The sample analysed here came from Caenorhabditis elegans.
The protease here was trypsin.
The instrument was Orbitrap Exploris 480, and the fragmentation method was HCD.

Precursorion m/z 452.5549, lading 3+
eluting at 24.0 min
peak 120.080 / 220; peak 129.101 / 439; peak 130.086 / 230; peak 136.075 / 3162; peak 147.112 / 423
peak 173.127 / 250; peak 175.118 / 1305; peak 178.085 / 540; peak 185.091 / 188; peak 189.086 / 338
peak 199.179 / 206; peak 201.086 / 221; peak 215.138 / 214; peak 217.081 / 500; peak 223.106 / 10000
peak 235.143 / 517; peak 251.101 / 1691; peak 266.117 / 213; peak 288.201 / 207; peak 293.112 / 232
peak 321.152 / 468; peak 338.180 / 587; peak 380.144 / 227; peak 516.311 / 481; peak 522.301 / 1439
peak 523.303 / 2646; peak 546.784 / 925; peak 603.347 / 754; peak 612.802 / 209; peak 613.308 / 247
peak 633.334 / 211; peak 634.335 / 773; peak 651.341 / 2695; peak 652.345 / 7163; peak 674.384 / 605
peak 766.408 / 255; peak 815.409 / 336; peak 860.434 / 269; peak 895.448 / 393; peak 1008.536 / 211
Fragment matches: 120.080: imm. F; 129.101: y1-H2O; 130.086: y1-NH3; 147.112: y1; 612.802: y10^2; 613.308: y10^2 iso1; 766.408: y6; 895.448: y7; 1008.536: y8
Possible sequences:
1. MSEIENTFKEK (fairly confident)
Modified residues: none
Formula: C58H94N14O21S
Calculated mass: 1354.6439 Da
Mass error: -0.7 ppm
Observed mass: 1354.643 Da
Residues the ladder does not order: S2-E3, N6-E10